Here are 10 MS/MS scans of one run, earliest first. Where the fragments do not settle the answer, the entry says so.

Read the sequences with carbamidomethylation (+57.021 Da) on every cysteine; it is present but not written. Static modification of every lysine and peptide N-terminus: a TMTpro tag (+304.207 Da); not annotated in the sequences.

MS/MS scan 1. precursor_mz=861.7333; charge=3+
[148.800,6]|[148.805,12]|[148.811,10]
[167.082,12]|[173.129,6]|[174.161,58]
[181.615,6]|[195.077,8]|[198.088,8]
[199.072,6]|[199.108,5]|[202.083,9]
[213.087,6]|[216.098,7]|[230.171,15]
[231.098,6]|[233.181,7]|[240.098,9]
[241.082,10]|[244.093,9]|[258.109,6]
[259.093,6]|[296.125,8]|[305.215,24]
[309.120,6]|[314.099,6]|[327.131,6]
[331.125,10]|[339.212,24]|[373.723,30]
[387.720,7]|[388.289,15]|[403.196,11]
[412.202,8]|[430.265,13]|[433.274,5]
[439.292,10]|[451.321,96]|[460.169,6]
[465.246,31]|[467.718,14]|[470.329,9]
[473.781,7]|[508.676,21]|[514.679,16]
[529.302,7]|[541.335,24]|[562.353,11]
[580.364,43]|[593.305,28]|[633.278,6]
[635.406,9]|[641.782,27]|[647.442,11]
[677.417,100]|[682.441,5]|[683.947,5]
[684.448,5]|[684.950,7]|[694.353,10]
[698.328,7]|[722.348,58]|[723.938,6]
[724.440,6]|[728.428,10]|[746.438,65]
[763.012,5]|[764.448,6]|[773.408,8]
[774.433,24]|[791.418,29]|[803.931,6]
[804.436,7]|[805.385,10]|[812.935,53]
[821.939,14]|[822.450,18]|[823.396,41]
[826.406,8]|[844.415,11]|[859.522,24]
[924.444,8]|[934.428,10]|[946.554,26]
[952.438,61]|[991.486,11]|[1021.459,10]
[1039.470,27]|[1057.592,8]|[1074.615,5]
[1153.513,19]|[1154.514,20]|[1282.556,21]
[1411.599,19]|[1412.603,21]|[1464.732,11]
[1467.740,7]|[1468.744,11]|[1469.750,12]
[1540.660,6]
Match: CQETESNEEQSIS[Phospho]PEK
Chance of being right: 0.99
Other contenders: none close
Fragment assignments:
- 198.088: internal QS-H2O
- 202.083: internal SN
- 213.087: internal ET-H2O
- 216.098: internal QS
- 231.098: internal ET
- 240.098: internal QE-H2O
- 241.082: internal EE-H2O
- 244.093: internal NE
- 258.109: internal QE
- 259.093: internal EE
- 305.215: cleaved tag
- 331.125: internal ESN
- 339.212: y3 2+
- 373.723: y4-H3PO4 2+
- 430.265: y5-H3PO4 2+
- 451.321: y1
- 460.169: internal ESNE
- 465.246: b1
- 473.781: y6-H3PO4 2+
- 562.353: y2-H2O
- 580.364: y2
- 593.305: b2
- 677.417: y3
- 694.353: a3
- 722.348: b3
- 746.438: y4-H3PO4
- 805.385: b4-H2O
- 823.396: b4
- 826.406: y4-H2O
- 844.415: y4
- 859.522: y5-H3PO4
- 924.444: a5
- 934.428: b5-H2O
- 946.554: y6-H3PO4
- 952.438: b5
- 1021.459: b6-H2O
- 1039.470: b6
- 1074.615: y7-H3PO4
- 1153.513: b7
- 1154.514: b7 isotope
- 1282.556: b8
- 1411.599: b9
- 1412.603: b9 isotope

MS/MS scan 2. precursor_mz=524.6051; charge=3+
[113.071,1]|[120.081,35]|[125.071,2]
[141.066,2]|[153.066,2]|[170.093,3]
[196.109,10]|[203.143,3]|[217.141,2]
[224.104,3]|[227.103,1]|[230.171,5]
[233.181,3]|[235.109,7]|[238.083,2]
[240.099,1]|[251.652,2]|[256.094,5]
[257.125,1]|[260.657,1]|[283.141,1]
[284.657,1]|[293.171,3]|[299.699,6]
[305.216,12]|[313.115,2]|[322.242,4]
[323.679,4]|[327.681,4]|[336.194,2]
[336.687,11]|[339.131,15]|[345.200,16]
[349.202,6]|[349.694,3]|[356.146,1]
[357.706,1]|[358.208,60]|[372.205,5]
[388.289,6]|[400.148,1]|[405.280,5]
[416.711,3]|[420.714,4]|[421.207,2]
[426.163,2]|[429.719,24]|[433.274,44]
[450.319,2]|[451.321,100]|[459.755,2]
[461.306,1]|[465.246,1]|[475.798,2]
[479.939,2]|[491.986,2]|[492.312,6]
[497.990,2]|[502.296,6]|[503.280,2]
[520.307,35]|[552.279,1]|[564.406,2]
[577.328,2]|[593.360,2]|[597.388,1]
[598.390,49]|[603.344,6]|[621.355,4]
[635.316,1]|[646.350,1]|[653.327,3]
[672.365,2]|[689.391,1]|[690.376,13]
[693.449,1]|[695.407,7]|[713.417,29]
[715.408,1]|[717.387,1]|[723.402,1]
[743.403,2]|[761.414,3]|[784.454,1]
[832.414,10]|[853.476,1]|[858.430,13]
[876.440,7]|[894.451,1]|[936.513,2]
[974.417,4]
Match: QSTS[Phospho]ADFK
Chance of being right: 0.98
Other contenders: none close
Fragment assignments:
- 120.081: F immonium
- 299.699: y2 2+
- 305.216: cleaved tag
- 405.280: a1
- 433.274: b1
- 451.321: y1
- 492.312: a2
- 502.296: b2-H2O
- 503.280: b2-NH3
- 520.307: b2
- 593.360: a3
- 598.390: y2
- 603.344: b3-H2O
- 621.355: b3
- 690.376: b4-H3PO4
- 695.407: y3-H2O
- 713.417: y3
- 761.414: b5-H3PO4
- 784.454: y4
- 853.476: y5-H3PO4
- 876.440: b6-H3PO4
- 974.417: b6

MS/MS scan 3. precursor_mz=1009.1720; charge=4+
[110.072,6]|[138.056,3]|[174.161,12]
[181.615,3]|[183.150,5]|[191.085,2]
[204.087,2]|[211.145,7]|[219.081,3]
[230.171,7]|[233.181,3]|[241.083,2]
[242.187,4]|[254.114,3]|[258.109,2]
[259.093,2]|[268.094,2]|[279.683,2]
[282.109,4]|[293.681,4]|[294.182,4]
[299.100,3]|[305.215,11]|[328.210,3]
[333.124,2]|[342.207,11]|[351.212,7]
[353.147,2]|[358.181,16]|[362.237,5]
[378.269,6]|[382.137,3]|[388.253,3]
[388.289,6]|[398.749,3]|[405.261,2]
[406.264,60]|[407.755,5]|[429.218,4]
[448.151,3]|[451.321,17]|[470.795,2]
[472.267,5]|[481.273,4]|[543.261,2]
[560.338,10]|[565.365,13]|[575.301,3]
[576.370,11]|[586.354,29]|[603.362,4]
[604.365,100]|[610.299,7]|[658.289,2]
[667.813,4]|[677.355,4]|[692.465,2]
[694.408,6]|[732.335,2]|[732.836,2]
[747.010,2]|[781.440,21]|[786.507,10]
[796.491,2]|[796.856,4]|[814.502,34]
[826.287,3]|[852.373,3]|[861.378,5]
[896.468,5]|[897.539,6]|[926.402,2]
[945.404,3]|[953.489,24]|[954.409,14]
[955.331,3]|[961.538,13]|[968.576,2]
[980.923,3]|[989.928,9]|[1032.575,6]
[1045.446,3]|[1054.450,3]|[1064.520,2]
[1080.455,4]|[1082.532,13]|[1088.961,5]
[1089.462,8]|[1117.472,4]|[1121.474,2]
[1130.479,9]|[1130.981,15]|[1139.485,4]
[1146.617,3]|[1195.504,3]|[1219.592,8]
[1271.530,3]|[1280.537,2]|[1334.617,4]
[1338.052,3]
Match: TPTPLM[Oxidation]ANDS[Phospho]TETS[Phospho]EAGEEEEDHEGDSENK
Chance of being right: 0.70
Other contenders: TPTPLM[Oxidation]ANDST[Phospho]ETS[Phospho]EAGEEEEDHEGDSENK (0.15); TPTPLM[Oxidation]ANDS[Phospho]TET[Phospho]SEAGEEEEDHEGDSENK (0.05)
The site of the modification is ambiguous.
Fragment assignments (top candidate):
- 110.072: H immonium
- 183.150: internal PL-CO
- 191.085: internal M[Oxidation]A-CO
- 211.145: internal PL
- 219.081: internal M[Oxidation]A
- 241.083: internal EE-H2O
- 258.109: internal EAG
- 259.093: internal EE
- 305.215: cleaved tag
- 333.124: internal M[Oxidation]AN
- 358.181: internal PLM[Oxidation]
- 378.269: a1
- 382.137: internal EDH
- 406.264: b1
- 429.218: internal PLM[Oxidation]A
- 448.151: internal M[Oxidation]AND
- 451.321: y1
- 543.261: internal PLM[Oxidation]AN
- 565.365: y2
- 576.370: a3
- 586.354: b3-H2O
- 604.365: b3
- 610.299: y8 2+
- 658.289: internal PLM[Oxidation]AND
- 667.813: y9 2+
- 694.408: y3
- 732.335: y10 2+
- 732.836: y10 2+ isotope
- 781.440: y4
- 786.507: a5
- 796.491: b5-H2O
- 796.856: y11 2+
- 814.502: b5
- 852.373: y12-H2O 2+
- 861.378: y12 2+
- 896.468: y5
- 897.539: b6-CH4SO
- 945.404: y14-H2O 2+
- 953.489: y6
- 954.409: y14 2+
- 961.538: b6
- 968.576: b7-CH4SO
- 980.923: y15-H2O 2+
- 989.928: y15 2+
- 1032.575: b7
- 1045.446: y16-H2O 2+
- 1054.450: y16 2+
- 1064.520: y7-H2O
- 1082.532: y7
- 1088.961: y17-H3PO4 2+
- 1089.462: y17-H3PO4 2+ isotope
- 1139.485: y18-H3PO4 2+
- 1146.617: b8
- 1219.592: y8
- 1334.617: y9

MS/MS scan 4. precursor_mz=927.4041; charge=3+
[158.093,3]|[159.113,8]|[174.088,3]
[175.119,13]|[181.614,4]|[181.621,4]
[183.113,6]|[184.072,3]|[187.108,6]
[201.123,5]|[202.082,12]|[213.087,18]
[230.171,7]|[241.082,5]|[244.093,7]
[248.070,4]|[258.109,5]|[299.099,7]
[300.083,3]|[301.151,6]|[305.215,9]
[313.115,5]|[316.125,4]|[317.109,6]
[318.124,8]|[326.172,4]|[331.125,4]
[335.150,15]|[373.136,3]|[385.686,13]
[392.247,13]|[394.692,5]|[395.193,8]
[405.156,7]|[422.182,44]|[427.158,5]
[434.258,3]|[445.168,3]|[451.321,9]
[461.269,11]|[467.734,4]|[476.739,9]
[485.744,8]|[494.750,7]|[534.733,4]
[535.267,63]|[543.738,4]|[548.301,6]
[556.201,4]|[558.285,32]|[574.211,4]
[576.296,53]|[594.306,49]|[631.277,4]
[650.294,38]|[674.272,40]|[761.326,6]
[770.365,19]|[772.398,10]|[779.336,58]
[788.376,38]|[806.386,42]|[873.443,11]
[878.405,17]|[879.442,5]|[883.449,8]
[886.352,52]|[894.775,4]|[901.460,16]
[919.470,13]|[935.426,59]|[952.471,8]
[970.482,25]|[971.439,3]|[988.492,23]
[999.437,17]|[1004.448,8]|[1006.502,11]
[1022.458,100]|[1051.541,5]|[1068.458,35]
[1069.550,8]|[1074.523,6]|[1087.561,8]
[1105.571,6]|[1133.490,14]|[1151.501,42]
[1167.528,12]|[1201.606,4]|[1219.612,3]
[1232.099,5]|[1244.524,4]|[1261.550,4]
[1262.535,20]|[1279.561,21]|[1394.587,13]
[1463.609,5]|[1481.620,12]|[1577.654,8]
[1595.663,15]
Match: SS[Phospho]DPDLSVNSDQESGVEDLSCR
Chance of being right: 0.98
Other contenders: none close
Fragment assignments:
- 158.093: y1-NH3
- 159.113: internal SV-CO
- 174.088: internal NS-CO
- 175.119: y1
- 183.113: internal LS-H2O
- 184.072: internal NS-H2O
- 187.108: internal SV
- 201.123: internal LS
- 202.082: internal NS
- 213.087: internal DP
- 244.093: internal DQ
- 248.070: internal SC
- 258.109: internal QE
- 299.099: internal NSD-H2O
- 301.151: internal SVN
- 305.215: cleaved tag
- 313.115: internal SDQ-H2O
- 317.109: internal NSD
- 318.124: y2-NH3
- 326.172: internal PDL
- 331.125: internal SDQ
- 335.150: y2
- 373.136: internal DQE
- 392.247: b1
- 405.156: y3-NH3
- 422.182: y3
- 445.168: internal NSDQ
- 461.269: b2-H3PO4
- 535.267: y4
- 576.296: b3-H3PO4
- 631.277: y11-H2O 2+
- 650.294: y5
- 674.272: b3
- 761.326: y6-H2O
- 779.336: y6
- 788.376: b5-H3PO4
- 878.405: y7
- 886.352: b5
- 901.460: b6-H3PO4
- 935.426: y8
- 971.439: a6
- 988.492: b7-H3PO4
- 999.437: b6
- 1004.448: y9-H2O
- 1022.458: y9
- 1068.458: b7-H2O
- 1087.561: b8-H3PO4
- 1133.490: y10-H2O
- 1151.501: y10
- 1167.528: b8-H2O
- 1201.606: b9-H3PO4
- 1261.550: y11-H2O
- 1262.535: y11-NH3
- 1279.561: y11
- 1394.587: y12
- 1463.609: y13-H2O
- 1481.620: y13
- 1577.654: y14-H2O
- 1595.663: y14

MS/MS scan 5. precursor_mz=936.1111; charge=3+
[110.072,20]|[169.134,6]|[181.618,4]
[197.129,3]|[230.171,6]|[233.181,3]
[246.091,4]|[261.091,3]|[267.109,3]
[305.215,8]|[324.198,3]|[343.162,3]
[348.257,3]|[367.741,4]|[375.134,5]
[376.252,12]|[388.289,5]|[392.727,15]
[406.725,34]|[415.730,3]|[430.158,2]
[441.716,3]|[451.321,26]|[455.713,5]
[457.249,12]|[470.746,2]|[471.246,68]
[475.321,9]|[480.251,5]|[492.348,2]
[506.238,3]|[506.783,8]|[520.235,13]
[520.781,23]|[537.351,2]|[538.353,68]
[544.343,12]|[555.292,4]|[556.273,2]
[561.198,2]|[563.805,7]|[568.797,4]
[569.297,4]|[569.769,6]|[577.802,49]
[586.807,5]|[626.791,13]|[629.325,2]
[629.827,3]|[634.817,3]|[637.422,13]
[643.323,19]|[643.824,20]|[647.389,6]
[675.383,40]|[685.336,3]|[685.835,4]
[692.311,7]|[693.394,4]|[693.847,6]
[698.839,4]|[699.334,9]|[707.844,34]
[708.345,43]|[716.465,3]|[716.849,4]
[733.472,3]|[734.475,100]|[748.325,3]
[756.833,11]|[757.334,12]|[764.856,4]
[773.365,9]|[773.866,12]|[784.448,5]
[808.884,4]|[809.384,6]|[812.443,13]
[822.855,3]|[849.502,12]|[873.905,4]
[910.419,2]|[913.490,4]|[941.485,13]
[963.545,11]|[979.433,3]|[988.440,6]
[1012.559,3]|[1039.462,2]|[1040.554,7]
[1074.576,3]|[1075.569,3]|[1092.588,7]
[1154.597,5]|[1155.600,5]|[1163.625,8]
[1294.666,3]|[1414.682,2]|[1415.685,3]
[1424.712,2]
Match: AVS[Phospho]MHEVNMEMAENDPVSK
Chance of being right: 0.99
Other contenders: none close
Fragment assignments:
- 110.072: H immonium
- 169.134: internal PV-CO
- 197.129: internal PV
- 246.091: internal NM
- 261.091: internal ME
- 267.109: internal HE
- 305.215: cleaved tag
- 343.162: internal EVN
- 348.257: a1
- 367.741: y4 2+
- 375.134: internal NME
- 376.252: b1
- 406.725: b5-H3PO4 2+
- 430.158: internal AEND
- 451.321: y1
- 455.713: b5 2+
- 471.246: b6-H3PO4 2+
- 475.321: b2
- 520.235: b6 2+
- 520.781: b7-H3PO4 2+
- 538.353: y2
- 544.343: b3-H3PO4
- 569.769: b7 2+
- 577.802: b8-H3PO4 2+
- 626.791: b8 2+
- 637.422: y3
- 643.323: b9-H3PO4 2+
- 643.824: b9-H3PO4 2+ isotope
- 675.383: b4-H3PO4
- 692.311: b9 2+
- 707.844: b10-H3PO4 2+
- 708.345: b10-H3PO4 2+ isotope
- 716.465: y4-H2O
- 734.475: y4
- 748.325: b10-NH3 2+
- 756.833: b10 2+
- 757.334: b10 2+ isotope
- 773.365: b4
- 808.884: b12-H3PO4 2+
- 809.384: b12-H3PO4 2+ isotope
- 812.443: b5-H3PO4
- 849.502: y5
- 910.419: b5
- 941.485: b6-H3PO4
- 963.545: y6
- 1039.462: b6
- 1040.554: b7-H3PO4
- 1074.576: y7-H2O
- 1075.569: y7-NH3
- 1092.588: y7
- 1154.597: b8-H3PO4
- 1155.600: b8-H3PO4 isotope
- 1163.625: y8
- 1294.666: y9
- 1414.682: b10-H3PO4
- 1415.685: b10-H3PO4 isotope

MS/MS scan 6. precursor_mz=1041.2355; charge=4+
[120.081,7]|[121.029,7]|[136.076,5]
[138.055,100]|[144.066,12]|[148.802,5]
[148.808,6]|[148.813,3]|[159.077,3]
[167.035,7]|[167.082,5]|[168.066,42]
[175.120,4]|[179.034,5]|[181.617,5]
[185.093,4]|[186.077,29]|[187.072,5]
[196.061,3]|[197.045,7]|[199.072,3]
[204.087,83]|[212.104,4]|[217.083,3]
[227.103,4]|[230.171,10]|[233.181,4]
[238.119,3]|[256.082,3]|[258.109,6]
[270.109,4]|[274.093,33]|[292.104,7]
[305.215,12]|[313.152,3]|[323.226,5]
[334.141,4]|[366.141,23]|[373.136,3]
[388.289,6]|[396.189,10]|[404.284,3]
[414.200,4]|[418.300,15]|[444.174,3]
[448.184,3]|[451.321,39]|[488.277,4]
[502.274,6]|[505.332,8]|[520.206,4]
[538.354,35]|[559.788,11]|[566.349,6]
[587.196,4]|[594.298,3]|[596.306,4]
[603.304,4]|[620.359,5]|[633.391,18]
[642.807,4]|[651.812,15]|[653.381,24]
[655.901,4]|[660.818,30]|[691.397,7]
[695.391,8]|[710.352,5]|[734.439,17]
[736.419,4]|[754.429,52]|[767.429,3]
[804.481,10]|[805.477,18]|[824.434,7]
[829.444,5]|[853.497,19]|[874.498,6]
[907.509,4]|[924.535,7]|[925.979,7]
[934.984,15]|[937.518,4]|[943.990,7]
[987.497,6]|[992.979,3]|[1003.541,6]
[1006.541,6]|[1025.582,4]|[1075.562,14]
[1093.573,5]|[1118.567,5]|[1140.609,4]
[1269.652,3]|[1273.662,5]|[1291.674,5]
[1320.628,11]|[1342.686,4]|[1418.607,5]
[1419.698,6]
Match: LSQTAS[Phospho]EDSDVFGEADAIQNNGTSAEDTAVTDSK
Chance of being right: 0.99
Other contenders: none close
Fragment assignments:
- 120.081: F immonium
- 258.109: internal GEA
- 305.215: cleaved tag
- 334.141: internal FGE
- 373.136: internal GEAD
- 418.300: b1
- 451.321: y1
- 505.332: b2
- 538.354: y2
- 633.391: b3
- 653.381: y3
- 734.439: b4
- 736.419: y4-H2O
- 754.429: y4
- 805.477: b5
- 853.497: y5
- 874.498: b6-H3PO4
- 907.509: y6-NH3
- 924.535: y6
- 1003.541: b7-H3PO4
- 1025.582: y7
- 1118.567: b8-H3PO4
- 1140.609: y8
- 1269.652: y9
- 1320.628: b10-H3PO4
- 1418.607: b10
- 1419.698: b11-H3PO4

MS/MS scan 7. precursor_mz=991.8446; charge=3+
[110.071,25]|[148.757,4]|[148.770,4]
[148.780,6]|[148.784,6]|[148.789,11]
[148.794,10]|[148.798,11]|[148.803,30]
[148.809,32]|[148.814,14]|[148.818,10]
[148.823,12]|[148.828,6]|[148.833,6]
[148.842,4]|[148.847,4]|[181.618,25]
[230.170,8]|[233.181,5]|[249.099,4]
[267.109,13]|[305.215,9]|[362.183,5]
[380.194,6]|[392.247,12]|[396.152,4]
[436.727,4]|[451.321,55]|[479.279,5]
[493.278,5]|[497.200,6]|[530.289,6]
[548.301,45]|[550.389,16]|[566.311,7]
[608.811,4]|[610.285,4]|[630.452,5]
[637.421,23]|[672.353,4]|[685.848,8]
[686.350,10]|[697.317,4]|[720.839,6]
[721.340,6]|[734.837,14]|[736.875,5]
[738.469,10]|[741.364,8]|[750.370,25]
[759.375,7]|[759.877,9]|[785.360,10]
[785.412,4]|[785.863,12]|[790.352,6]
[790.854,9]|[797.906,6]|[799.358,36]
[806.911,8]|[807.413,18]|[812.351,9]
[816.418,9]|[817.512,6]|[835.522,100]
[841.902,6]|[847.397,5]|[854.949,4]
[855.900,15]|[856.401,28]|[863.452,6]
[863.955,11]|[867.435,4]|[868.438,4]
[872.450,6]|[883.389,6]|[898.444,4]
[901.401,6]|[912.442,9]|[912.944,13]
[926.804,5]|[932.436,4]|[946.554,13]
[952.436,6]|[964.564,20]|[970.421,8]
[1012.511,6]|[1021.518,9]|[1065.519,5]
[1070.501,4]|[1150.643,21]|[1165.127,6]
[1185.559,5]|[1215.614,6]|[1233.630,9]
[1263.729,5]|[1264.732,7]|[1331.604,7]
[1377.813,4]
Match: SSS[Phospho]PSASLTEHELLWEPTSVK
Chance of being right: 0.90
Other contenders: SSSPS[Phospho]ASLTEHELLWEPTSVK (0.10)
The site of the modification is ambiguous.
Fragment assignments (top candidate):
- 110.071: H immonium
- 249.099: internal EH-H2O
- 267.109: internal EH
- 305.215: cleaved tag
- 362.183: internal HEL-H2O
- 380.194: internal HEL
- 392.247: b1
- 396.152: internal EHE
- 451.321: y1
- 479.279: b2
- 493.278: internal HELL
- 497.200: internal TEHE
- 548.301: b3-H3PO4
- 550.389: y2
- 637.421: y3
- 685.848: b11-H3PO4 2+
- 686.350: b11-H3PO4 2+ isotope
- 734.837: b11 2+
- 738.469: y4
- 750.370: b12-H3PO4 2+
- 790.352: b12-H2O 2+
- 790.854: b12-H2O 2+ isotope
- 799.358: b12 2+
- 806.911: b13-H3PO4 2+
- 812.351: b5-H2O
- 817.512: y5-H2O
- 835.522: y5
- 855.900: b13 2+
- 856.401: b13 2+ isotope
- 863.452: b14-H3PO4 2+
- 863.955: b14-H3PO4 2+ isotope
- 883.389: b6-H2O
- 901.401: b6
- 912.442: b14 2+
- 912.944: b14 2+ isotope
- 946.554: y6-H2O
- 964.564: y6
- 970.421: b7-H2O
- 1150.643: y7
- 1233.630: b10-H3PO4
- 1263.729: y8
- 1264.732: y8 isotope
- 1331.604: b10

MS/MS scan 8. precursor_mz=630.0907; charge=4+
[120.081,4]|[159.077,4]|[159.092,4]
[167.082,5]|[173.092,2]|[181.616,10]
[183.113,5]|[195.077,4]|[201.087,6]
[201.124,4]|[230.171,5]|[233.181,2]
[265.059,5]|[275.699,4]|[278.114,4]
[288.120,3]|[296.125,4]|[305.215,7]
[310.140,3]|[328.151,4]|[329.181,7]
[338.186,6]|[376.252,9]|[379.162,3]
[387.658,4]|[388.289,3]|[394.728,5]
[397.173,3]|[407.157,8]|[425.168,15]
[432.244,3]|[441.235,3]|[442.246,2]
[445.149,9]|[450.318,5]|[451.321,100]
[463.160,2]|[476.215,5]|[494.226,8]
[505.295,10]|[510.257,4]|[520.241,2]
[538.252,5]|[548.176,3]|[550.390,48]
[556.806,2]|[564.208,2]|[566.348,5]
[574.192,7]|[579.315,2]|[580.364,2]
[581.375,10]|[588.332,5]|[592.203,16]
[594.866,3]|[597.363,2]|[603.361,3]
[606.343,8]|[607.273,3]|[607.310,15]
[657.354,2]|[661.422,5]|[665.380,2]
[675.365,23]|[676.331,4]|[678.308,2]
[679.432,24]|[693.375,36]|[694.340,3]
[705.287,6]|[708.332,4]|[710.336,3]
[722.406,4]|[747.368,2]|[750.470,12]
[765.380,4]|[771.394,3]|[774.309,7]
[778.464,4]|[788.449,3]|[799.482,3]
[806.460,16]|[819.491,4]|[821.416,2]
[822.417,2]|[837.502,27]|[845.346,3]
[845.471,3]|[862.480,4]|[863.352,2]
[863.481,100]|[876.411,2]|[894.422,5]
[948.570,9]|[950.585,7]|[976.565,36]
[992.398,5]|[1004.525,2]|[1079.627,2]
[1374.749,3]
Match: AETSLGIPS[Phospho]PTEISAEVK
Chance of being right: 0.95
Other contenders: none close
Fragment assignments:
- 159.077: internal SA
- 173.092: internal AE-CO
- 183.113: internal SL-H2O
- 201.087: internal AE
- 201.124: internal SL
- 265.059: internal PS[Phospho]
- 275.699: y2 2+
- 288.120: internal SAE
- 305.215: cleaved tag
- 310.140: internal PTE-H2O
- 328.151: internal PTE
- 376.252: b1
- 441.235: internal PTEI
- 451.321: y1
- 463.160: internal PS[Phospho]PT
- 505.295: b2
- 550.390: y2
- 588.332: b3-H2O
- 592.203: internal PS[Phospho]PTE
- 606.343: b3
- 661.422: y3-H2O
- 665.380: a4
- 675.365: b4-H2O
- 679.432: y3
- 693.375: b4
- 705.287: internal PS[Phospho]PTEI
- 722.406: y11-H3PO4 2+
- 750.470: y4
- 771.394: y11 2+
- 778.464: a5
- 788.449: b5-H2O
- 806.460: b5
- 819.491: y5-H2O
- 837.502: y5
- 845.471: b6-H2O
- 863.481: b6
- 948.570: a7
- 950.585: y6
- 976.565: b7
- 1079.627: y7

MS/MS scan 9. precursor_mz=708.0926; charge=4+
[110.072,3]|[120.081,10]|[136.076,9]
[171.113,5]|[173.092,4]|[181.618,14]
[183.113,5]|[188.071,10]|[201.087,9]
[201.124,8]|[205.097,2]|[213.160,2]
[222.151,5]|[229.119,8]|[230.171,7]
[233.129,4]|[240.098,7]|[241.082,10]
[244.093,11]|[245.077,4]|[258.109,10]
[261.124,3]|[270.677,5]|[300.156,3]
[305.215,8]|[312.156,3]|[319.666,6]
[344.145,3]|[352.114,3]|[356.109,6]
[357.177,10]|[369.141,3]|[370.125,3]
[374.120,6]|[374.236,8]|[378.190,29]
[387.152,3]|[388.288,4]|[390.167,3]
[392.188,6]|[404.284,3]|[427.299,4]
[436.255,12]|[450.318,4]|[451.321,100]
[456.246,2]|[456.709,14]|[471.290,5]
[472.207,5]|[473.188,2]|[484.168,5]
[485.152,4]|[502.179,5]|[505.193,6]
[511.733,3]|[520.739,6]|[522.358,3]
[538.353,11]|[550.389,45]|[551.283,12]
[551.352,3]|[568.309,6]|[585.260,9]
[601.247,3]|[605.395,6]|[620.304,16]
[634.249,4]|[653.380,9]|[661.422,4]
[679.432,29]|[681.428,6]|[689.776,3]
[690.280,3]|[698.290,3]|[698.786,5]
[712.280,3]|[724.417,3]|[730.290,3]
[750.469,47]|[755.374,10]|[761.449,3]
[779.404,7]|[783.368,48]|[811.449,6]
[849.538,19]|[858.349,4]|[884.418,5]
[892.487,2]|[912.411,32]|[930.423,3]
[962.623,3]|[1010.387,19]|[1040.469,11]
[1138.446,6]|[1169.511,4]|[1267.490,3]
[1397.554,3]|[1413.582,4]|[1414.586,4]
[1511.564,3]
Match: MDS[Phospho]YEQEEDIDQIVAEVK
Chance of being right: 0.99
Other contenders: none close
Fragment assignments:
- 136.076: Y immonium
- 171.113: internal VA
- 173.092: internal AE-CO
- 201.087: internal AE
- 201.124: internal DI-CO
- 213.160: internal IV
- 229.119: internal DI
- 240.098: internal EQ-H2O
- 244.093: internal DQ
- 245.077: internal ED
- 258.109: internal EQ
- 300.156: internal VAE
- 305.215: cleaved tag
- 344.145: internal DID
- 356.109: internal EED-H2O
- 357.177: internal IDQ
- 369.141: internal EQE-H2O
- 374.120: internal EED
- 387.152: internal EQE
- 436.255: b1
- 451.321: y1
- 456.246: internal DQIV
- 472.207: internal DIDQ
- 473.188: internal EDID
- 502.179: internal QEED
- 550.389: y2
- 551.283: b2
- 620.304: b3-H3PO4
- 661.422: y3-H2O
- 679.432: y3
- 690.280: a3
- 750.469: y4
- 783.368: b4-H3PO4
- 849.538: y5
- 912.411: b5-H3PO4
- 962.623: y6
- 1010.387: b5
- 1040.469: b6-H3PO4
- 1138.446: b6
- 1169.511: b7-H3PO4
- 1267.490: b7
- 1413.582: b9-H3PO4
- 1414.586: b9-H3PO4 isotope
- 1511.564: b9

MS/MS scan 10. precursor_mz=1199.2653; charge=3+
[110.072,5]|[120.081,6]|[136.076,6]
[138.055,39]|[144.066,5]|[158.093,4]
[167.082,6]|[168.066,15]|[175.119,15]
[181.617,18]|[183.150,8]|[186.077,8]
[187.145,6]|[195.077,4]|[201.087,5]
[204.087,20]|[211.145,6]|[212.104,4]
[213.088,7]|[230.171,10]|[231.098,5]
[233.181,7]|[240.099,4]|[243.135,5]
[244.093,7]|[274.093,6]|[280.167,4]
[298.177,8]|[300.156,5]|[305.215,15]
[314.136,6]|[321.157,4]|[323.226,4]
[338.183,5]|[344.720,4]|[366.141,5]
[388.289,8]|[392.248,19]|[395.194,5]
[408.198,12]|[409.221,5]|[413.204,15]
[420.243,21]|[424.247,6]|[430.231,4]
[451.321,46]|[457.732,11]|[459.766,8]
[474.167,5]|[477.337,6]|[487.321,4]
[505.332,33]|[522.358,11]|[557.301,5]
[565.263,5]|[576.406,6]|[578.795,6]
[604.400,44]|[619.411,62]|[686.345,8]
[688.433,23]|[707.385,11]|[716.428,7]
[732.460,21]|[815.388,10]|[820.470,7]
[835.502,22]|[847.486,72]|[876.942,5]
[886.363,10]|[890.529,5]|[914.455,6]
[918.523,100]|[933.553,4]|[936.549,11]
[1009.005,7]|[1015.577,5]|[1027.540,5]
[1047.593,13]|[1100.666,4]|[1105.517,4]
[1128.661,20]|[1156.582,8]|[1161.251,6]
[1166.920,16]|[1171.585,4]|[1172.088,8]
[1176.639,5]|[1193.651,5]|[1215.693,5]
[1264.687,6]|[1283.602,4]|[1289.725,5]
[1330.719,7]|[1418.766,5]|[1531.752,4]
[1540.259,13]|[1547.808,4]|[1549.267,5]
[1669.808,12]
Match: SLVQDAPLSDCTETIEGLAEQTFS[Phospho]PAK
Chance of being right: 0.99
Other contenders: none close
Fragment assignments:
- 120.081: F immonium
- 183.150: internal PL-CO
- 201.087: internal AE
- 211.145: internal PL
- 213.088: internal TE-H2O
- 231.098: internal TE
- 243.135: internal IE
- 244.093: internal QD
- 280.167: internal PLS-H2O
- 298.177: internal PLS
- 300.156: internal IEG
- 305.215: cleaved tag
- 344.720: y4-H3PO4 2+
- 392.248: b1
- 413.204: internal PLSD
- 451.321: y1
- 477.337: a2
- 487.321: b2-H2O
- 505.332: b2
- 522.358: y2
- 576.406: a3
- 604.400: b3
- 619.411: y3
- 688.433: y4-H3PO4
- 732.460: b4
- 835.502: y5-H3PO4
- 847.486: b5
- 890.529: a6
- 918.523: b6
- 936.549: y6-H3PO4
- 1015.577: b7
- 1100.666: a8
- 1128.661: b8
- 1193.651: y8-H3PO4
- 1215.693: b9
- 1264.687: y9-H3PO4
- 1330.719: b10

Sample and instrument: The origin of the sample is Mus musculus. Substantia nigra lysed in urea/SDS EPPS buffer, reduced, alkylated, SP3 cleanup, Lys-C/trypsin digestion, TMTpro labelling and pooling; Fe-NTA phosphopeptide enrichment, flow-through for total proteome with basic reversed-phase fractionation; Orbitrap Fusion Lumos/Eclipse LC-MS/MS. Proteolysis was carried out with trypsin. Fragmentation type: HCD.